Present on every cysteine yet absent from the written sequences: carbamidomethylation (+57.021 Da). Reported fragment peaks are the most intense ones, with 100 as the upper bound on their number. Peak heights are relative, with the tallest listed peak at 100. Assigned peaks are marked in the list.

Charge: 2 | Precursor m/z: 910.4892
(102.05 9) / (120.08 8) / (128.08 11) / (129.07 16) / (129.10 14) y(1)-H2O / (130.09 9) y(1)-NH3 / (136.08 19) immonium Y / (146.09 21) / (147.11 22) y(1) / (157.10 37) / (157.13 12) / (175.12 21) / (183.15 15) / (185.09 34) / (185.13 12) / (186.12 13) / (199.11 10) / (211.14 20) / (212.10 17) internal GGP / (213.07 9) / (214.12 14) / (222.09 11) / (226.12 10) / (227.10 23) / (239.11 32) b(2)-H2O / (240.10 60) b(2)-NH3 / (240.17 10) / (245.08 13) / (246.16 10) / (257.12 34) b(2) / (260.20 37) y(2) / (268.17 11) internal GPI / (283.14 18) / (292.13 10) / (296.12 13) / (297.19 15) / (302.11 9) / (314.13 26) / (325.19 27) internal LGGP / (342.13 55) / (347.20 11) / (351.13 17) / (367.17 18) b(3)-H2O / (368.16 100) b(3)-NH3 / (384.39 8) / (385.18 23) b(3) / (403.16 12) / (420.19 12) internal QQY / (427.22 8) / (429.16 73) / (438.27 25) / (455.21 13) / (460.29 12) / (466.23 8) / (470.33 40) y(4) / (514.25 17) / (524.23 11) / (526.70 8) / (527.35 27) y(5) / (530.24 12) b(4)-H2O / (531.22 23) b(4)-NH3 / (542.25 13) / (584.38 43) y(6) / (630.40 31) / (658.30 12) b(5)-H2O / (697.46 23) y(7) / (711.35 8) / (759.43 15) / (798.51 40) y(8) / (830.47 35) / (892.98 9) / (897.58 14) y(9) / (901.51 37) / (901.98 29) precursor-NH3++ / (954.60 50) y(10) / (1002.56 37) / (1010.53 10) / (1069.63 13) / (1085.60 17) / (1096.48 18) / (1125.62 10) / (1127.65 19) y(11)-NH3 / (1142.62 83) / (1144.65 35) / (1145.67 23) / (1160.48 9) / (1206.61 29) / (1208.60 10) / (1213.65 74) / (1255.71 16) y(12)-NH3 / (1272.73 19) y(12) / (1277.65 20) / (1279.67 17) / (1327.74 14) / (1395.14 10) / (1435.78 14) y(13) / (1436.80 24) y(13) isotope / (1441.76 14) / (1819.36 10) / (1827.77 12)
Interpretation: QQQYQW(kyn)GVTLGGPIIK
P(correct): 0.90
PTMs: oxidation to kynurenine on W6; Calculated monoisotopic mass: 1818.9628 Da; Precursor error: +0.6 ppm; Matched intensity: 39%; Precursor neutral mass: 1818.964 Da; Residues the ladder does not order: Q5-W6, P13-I14

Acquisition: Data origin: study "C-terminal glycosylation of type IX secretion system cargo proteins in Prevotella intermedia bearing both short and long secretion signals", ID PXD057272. Species of origin: Prevotella intermedia ATCC 25611 = DSM 20706. Recorded for this sample: strain: ATCC 25611; medium: brain-heart infusion and tryptic soy broth with hemin, vitamin K and cysteine; time: 24 h growth. Proteolysis: trypsin. Recorded on Orbitrap Fusion Lumos.